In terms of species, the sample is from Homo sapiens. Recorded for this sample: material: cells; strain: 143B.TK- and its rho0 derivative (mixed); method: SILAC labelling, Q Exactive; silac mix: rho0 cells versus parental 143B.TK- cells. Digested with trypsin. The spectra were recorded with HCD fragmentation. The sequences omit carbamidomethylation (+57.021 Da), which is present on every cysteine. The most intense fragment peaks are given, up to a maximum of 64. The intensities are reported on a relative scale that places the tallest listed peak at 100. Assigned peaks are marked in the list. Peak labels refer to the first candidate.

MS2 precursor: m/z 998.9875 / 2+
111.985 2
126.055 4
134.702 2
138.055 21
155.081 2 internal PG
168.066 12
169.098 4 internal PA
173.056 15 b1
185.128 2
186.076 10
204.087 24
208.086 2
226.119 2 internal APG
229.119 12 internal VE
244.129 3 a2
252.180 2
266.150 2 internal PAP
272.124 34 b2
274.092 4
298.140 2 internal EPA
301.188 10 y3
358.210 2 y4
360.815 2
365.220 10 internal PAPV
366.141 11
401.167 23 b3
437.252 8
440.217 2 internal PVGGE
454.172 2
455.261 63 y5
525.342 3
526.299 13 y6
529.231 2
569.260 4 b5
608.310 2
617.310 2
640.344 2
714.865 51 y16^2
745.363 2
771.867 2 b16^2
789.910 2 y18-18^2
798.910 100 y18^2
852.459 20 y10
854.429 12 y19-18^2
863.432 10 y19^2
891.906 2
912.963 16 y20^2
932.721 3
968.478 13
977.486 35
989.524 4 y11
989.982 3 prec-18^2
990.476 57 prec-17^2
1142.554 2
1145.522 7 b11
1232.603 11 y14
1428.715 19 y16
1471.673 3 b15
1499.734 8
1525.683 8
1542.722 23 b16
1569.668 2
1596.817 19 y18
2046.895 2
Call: (carb)-EVEPAPVGGEHPSAAAPGPGK (prob. 99%)
Chemical formula: C86H133N25O30; Theoretical neutral mass: 1995.9650 Da; Intensity explained: 74%; Bond coverage: 11 of 20; Protein: Pseudouridylate synthase RPUSD2 (RPUSD2, Q8IZ73); Residues whose order the peaks leave open: P4-A5, P6-V7, G8-E10, P12-A15, P19-K21